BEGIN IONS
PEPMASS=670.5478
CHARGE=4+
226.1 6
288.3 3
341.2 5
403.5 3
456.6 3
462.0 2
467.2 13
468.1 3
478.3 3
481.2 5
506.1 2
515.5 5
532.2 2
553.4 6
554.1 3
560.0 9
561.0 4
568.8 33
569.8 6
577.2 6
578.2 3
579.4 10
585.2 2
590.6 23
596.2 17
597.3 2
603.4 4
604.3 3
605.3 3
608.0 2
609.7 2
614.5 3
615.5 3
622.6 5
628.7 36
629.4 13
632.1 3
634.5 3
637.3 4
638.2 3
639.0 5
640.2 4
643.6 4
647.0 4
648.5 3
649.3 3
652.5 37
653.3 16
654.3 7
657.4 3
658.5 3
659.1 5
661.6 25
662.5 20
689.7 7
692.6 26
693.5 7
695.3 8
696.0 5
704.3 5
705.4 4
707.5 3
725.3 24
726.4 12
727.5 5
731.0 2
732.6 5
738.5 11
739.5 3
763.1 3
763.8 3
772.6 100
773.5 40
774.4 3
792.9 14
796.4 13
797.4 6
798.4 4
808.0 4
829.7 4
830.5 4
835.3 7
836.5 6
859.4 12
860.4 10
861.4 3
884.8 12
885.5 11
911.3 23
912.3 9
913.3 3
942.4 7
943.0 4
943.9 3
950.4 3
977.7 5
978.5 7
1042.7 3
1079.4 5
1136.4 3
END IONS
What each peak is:
b13^2 or y19^3 772.6
b17^3 652.5
b16^3 628.7
y9^2 568.8
b12^2 692.6
y5 725.3
b15^3 590.6
y7 911.3
y4 596.2
b20^3 792.9
y6 796.4
y3 467.2
b15^2 884.8
y5+i 726.4
b19^3 738.5
b10^2 579.4
y7+i 912.3
y6+i 797.4
y9 1136.4
y3+i 468.1
y4+i 597.3
Hits:
  LLHPTDTHQNPEC(cam)PQDAEEYER, probability 0.99
Formula: C112H167N33O42S
Calculated monoisotopic mass: 2678.1667 Da
Precursor error: -1.7 ppm
Explained intensity: 50%
Bonds covered: 9 of 21
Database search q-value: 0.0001

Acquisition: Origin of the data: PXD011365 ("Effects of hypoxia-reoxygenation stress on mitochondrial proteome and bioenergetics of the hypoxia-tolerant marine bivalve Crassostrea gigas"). Sample origin: Magallana gigas. Conditions of this sample: material: gill mitochondria; extract: phosphoprotein-enriched mitochondrial proteins. Proteins were cut into peptides with trypsin. Fragment masses are of low resolution, good to about 0.5 m/z.